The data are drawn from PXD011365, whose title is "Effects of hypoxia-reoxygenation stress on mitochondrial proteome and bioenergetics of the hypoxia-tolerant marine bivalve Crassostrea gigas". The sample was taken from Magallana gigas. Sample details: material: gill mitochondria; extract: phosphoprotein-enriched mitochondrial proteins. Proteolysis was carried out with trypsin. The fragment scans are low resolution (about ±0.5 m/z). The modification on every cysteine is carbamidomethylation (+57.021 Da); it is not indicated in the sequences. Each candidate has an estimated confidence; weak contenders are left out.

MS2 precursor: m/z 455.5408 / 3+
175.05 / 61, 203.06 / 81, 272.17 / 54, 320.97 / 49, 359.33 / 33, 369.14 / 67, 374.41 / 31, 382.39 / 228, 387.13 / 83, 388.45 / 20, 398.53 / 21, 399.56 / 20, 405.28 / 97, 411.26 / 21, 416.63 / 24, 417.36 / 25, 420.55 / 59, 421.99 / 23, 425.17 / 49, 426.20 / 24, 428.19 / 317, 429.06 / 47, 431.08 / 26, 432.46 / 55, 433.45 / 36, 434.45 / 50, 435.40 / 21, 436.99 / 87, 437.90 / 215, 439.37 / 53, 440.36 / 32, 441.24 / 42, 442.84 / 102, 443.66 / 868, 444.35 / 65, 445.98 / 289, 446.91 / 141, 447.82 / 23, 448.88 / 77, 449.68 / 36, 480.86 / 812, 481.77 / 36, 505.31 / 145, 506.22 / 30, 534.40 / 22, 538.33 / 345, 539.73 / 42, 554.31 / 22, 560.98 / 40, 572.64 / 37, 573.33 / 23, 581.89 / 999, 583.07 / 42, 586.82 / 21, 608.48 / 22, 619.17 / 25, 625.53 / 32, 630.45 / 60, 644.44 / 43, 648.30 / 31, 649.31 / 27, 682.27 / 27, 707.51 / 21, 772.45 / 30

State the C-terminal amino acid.
Arginine, R.

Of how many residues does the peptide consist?
Number of residues: 12.

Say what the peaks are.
{"480.86": "y8^2+", "538.33": "y9^2+ +D", "581.89": "y10^2+ +S", "203.06": "b2 +DS", "405.28": "b4 +SD", "387.13": "b4-H2O", "382.39": "y3-H2O or y10-H2O^3+"}

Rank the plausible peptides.
DSSDPYANDPKR - 0.99

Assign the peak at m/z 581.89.
That peak, m/z 581.89, is y10^2+: the last 10 residues (SDPYANDPKR), charge 2+.